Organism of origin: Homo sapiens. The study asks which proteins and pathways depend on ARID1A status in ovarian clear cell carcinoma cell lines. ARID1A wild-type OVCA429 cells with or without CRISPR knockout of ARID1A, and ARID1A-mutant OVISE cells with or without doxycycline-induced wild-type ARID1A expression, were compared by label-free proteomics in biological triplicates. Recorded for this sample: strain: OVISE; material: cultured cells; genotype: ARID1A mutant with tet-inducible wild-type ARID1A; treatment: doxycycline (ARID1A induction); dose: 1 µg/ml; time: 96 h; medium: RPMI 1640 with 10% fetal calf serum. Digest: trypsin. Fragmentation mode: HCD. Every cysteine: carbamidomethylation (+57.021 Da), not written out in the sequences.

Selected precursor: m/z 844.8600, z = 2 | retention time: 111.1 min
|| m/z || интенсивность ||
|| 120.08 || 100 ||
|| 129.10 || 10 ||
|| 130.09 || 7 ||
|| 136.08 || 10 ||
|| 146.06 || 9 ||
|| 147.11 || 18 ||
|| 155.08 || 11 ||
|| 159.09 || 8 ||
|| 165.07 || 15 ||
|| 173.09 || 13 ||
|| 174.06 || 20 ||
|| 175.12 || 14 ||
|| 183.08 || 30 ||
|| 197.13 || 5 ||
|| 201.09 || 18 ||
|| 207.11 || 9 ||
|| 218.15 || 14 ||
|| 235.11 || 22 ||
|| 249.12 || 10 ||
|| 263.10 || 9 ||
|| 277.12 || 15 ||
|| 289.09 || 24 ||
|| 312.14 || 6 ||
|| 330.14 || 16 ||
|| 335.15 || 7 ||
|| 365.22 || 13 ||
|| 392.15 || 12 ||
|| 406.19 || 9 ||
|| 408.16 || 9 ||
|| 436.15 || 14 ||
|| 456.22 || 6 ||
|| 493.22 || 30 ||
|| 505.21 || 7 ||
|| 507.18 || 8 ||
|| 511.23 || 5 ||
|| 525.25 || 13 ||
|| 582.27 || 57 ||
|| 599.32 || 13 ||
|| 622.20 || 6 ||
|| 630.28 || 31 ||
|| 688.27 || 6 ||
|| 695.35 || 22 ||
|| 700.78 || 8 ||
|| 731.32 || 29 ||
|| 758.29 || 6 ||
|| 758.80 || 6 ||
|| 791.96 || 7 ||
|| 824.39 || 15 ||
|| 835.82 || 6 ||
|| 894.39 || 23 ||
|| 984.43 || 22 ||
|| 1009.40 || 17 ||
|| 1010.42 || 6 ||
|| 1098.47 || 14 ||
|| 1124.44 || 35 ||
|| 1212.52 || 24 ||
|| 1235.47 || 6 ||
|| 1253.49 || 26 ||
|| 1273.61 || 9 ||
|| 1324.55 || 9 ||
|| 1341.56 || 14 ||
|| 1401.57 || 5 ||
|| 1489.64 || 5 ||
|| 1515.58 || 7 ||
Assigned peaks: y1 at 147.11; y2 at 218.15; y3 at 365.22; y4 at 525.25; y5 at 582.27; y6 at 695.35; y7 at 824.39; y8 at 984.43; y9 at 1098.47; y10 at 1212.52; y11 at 1341.56; b2 at 201.09; y1-H2O at 129.10; y1-NH3 at 130.09; b2-H2O at 183.08; b3-H2O at 330.14; a2 at 173.09; SF-CO internal at 207.11; SF internal at 235.11; FE-CO internal at 249.12; FE internal at 277.12; F immonium at 120.08
Peptide: [+42.0106]-ASFENNCEIGCFAK
Match confidence: 99%
Elemental formula: C71H105N19O25S2
Matched intensity: 49%
Cleavages seen: 12 of 13
Source protein: Eukaryotic translation initiation factor 6 (EIF6, P56537)
Position in protein: 5-18
Organism: Homo sapiens